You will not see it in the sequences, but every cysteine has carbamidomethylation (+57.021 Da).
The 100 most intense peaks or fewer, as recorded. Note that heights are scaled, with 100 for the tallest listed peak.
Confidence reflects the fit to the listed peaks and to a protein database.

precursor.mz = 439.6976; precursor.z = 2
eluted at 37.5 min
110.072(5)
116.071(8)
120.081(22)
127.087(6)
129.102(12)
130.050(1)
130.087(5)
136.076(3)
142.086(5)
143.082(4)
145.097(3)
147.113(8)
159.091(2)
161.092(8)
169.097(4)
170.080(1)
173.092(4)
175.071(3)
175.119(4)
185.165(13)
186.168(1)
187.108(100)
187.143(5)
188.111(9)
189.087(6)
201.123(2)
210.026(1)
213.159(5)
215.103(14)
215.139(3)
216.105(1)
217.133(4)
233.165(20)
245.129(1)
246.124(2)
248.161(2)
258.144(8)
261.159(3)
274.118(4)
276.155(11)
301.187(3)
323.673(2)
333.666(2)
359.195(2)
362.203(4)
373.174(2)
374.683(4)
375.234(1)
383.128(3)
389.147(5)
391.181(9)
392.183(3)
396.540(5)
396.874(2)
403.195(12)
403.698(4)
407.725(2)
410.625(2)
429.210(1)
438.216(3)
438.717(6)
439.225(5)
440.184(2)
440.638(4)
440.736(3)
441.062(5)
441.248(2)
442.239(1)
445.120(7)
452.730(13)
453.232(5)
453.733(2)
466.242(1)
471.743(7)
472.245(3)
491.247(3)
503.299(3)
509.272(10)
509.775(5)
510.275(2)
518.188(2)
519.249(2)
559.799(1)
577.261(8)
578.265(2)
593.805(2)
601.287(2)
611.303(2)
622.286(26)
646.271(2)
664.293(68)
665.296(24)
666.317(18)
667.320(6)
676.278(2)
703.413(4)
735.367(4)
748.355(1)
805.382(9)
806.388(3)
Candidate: DVSWDEK - 99%
Theoretical neutral mass: 877.3818 Da | Precursor error: -1.3 ppm | Cleavages seen: 5 of 6 | Protein's organism: Rattus norvegicus | Measured neutral mass: 877.381 Da
What each peak is: 129.102 [y1-H2O], 130.087 [y1-NH3], 147.113 [y1], 159.091 [imm. W], 187.108 [a2], 188.111 [a2 iso1], 215.103 [b2], 216.105 [b2 iso1], 246.124 [internal-SW-CO], 258.144 [y2-H2O], 274.118 [internal-SW], 276.155 [y2], 373.174 [y3-H2O], 389.147 [internal-SWD], 391.181 [y3], 392.183 [y3 iso1], 518.188 [internal-SWDE], 577.261 [y4], 578.265 [y4 iso1], 664.293 [y5], 665.296 [y5 iso1]

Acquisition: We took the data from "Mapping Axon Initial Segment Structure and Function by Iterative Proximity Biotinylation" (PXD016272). Sample origin: Rattus norvegicus. Sample details: strain: Sprague-Dawley; material: primary hippocampal neurons; extract: streptavidin pull-down of biotinylated proteins. Protein cleavage by trypsin. Tandem mass spectra were obtained by HCD.